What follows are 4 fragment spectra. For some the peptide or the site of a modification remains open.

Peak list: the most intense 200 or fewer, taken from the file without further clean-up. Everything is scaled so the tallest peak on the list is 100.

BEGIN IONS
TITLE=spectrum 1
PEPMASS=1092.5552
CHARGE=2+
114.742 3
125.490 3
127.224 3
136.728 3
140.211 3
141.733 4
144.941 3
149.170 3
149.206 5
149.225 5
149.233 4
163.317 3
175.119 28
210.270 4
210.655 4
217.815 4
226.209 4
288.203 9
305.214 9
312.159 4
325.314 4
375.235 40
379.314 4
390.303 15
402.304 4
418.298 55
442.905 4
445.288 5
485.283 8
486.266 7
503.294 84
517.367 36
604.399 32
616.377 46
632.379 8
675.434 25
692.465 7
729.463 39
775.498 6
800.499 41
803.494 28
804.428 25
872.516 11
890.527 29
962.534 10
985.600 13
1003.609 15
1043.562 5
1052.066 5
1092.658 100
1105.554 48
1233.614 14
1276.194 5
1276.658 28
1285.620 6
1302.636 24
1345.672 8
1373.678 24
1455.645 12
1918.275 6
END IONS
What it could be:
* [+304.2071]-GNRGDSVDQC[+45.9877]ALIQSIR via the M+2 peak: 90%
Fragment ions:
175.119: y1
288.203: y2
305.214: cleaved tag
375.235: y3
485.283: y4-H2O
486.266: y4-NH3
503.294: y4
616.377: y5
632.379: b3
729.463: y6
800.499: y7
804.428: b5
1105.554: b8
1233.614: b9

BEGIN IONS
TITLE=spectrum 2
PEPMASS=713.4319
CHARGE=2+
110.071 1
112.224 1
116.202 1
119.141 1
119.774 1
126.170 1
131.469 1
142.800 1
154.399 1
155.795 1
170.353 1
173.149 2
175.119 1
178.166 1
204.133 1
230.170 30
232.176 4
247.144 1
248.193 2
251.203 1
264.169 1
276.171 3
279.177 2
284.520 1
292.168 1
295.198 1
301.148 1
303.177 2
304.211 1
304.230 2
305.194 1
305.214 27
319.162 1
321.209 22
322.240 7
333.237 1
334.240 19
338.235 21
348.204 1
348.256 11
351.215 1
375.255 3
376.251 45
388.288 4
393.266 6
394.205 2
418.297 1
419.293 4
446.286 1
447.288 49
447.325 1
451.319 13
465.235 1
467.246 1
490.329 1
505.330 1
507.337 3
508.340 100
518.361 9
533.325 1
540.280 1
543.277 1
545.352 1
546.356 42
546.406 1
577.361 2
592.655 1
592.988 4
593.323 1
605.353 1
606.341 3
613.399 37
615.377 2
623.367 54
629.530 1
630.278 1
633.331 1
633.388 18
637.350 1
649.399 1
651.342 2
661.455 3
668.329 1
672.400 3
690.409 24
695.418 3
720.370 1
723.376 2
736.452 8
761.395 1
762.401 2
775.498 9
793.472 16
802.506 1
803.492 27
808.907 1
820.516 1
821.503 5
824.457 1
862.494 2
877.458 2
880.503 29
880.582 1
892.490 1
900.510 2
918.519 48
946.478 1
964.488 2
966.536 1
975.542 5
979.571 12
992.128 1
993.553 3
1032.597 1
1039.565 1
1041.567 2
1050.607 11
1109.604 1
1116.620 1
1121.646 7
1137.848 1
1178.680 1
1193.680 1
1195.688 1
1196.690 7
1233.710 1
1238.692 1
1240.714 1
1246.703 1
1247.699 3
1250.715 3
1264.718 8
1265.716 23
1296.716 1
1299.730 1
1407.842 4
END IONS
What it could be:
* (tmtpro)-AAVSDAVGK(tmtpro): 75%
Fragment ions:
305.214: cleaved tag
348.256: a1
376.251: b1
419.293: a2
447.288: b2
451.319: y1
490.329: y2-H2O
508.340: y2
518.361: a3
546.356: b3
615.377: b4-H2O
633.388: b4
793.472: y5
862.494: y6-H2O
880.503: y6
900.510: b7-H2O
918.519: b7
975.542: b8
979.571: y7
1032.597: y8-H2O
1050.607: y8

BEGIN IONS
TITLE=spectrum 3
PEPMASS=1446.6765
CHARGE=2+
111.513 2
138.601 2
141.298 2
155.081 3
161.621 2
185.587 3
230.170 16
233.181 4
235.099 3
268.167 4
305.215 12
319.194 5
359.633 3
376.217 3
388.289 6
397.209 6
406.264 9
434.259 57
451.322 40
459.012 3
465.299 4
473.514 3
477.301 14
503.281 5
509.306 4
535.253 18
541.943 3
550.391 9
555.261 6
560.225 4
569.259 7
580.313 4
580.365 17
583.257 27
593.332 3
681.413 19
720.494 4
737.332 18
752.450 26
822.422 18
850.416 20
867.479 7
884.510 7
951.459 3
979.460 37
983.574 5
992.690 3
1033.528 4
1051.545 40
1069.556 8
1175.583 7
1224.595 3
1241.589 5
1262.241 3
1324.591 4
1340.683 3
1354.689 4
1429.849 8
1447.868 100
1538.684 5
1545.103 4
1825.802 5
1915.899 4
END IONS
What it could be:
* [+304.2071]-EC[+45.9877]PGIEPVC[+45.9877]VDLGDW[+15.9949]DATEK[+304.2071]: 40%
Fragment ions:
155.081: int. PG
268.167: int. PGI
305.215: cleaved tag
397.209: int. PGIE
406.264: a1
434.259: b1
451.322: y1
555.261: a2
560.225: int. PVC[+45.9877]VD
580.365: y2
583.257: b2
593.332: int. PGIEPV
681.413: y3
737.332: b4
752.450: y4
822.422: a5
850.416: b5
867.479: y5
951.459: a6
979.460: b6
1051.545: y6-H2O
1069.556: y6
1175.583: b8
1324.591: b9
1354.689: y9
1538.684: b11

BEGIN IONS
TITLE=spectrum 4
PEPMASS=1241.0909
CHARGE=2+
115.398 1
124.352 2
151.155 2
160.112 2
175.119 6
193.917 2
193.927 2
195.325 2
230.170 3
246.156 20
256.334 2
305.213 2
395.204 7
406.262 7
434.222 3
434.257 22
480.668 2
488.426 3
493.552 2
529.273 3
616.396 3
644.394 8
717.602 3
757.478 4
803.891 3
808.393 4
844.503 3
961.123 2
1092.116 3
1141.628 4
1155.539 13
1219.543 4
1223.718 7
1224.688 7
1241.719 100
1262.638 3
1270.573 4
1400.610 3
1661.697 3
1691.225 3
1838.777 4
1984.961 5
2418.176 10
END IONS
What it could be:
* (tmtpro)-EPLLSSSEN(deam)GTGGAEM(ox)APADAR: 85%
Chemical formula: C95[13C]7H166N26[15N]2O41S
Mass error: +0.4 ppm
Share of listed intensity explained: 35%
Bond coverage: 8 of 21
Fragment ions:
175.119: y1
246.156: y2
305.213: cleaved tag
406.262: a1
434.257: b1
529.273: y5
616.396: a3
644.394: b3
757.478: b4
844.503: b5
1155.539: y13-CH4SO
1219.543: y13
1262.638: b9
1270.573: y14-CH4SO

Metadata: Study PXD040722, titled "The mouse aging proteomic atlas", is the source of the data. This sample is of Mus musculus origin. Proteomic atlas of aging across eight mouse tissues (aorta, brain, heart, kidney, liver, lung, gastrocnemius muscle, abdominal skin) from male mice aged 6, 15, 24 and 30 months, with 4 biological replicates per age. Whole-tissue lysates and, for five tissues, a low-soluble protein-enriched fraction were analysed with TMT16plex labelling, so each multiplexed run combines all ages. For digestion, trypsin was used. These spectra were measured on Orbitrap Fusion Lumos.